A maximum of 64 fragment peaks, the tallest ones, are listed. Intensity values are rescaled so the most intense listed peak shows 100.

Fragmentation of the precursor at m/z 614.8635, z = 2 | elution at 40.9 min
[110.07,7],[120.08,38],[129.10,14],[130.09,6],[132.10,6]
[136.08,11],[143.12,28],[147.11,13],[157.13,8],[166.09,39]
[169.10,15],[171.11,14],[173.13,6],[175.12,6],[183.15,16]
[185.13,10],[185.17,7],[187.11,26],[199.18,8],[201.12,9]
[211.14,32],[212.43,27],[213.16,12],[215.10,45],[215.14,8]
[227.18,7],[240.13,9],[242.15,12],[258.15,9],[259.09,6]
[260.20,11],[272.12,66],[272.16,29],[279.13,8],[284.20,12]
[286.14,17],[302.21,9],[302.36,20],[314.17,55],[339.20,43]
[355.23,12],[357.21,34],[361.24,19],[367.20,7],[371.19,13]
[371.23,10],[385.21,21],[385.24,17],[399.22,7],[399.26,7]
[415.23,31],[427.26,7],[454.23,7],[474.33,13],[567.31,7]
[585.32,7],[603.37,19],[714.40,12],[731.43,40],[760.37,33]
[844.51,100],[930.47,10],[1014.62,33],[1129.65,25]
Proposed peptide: VDGIIQELTLK, 50%; VDGILQELTLK, 50%
Fragment assignments (top candidate):
- 147.11: y1
- 260.20: y2
- 361.24: y3
- 474.33: y4
- 603.37: y5
- 731.43: y6
- 844.51: y7
- 1014.62: y9
- 1129.65: y10
- 215.10: b2
- 272.12: b3
- 385.21: b4
- 129.10: y1-H2O
- 130.09: y1-NH3
- 714.40: y6-NH3
- 357.21: y6-H2O 2+
- 367.20: b4-H2O
- 187.11: a2
- 143.12: int(GI-CO)
- 171.11: int(GI)
- 199.18: int(II-CO)
- 215.14: int(LT)
- 227.18: int(II)
- 242.15: int(IQ)
- 284.20: int(GII)
- 286.14: int(DGI)
- 355.23: int(IIQ)
- 371.19: int(IQE)
- 399.22: int(DGII)

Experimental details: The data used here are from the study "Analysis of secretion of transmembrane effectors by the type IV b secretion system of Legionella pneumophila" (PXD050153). The material is from Legionella pneumophila. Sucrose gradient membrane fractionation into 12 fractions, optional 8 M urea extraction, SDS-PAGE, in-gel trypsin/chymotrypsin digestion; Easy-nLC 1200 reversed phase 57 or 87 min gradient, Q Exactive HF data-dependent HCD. The digesting enzyme was trypsin. Method used for fragmentation: HCD.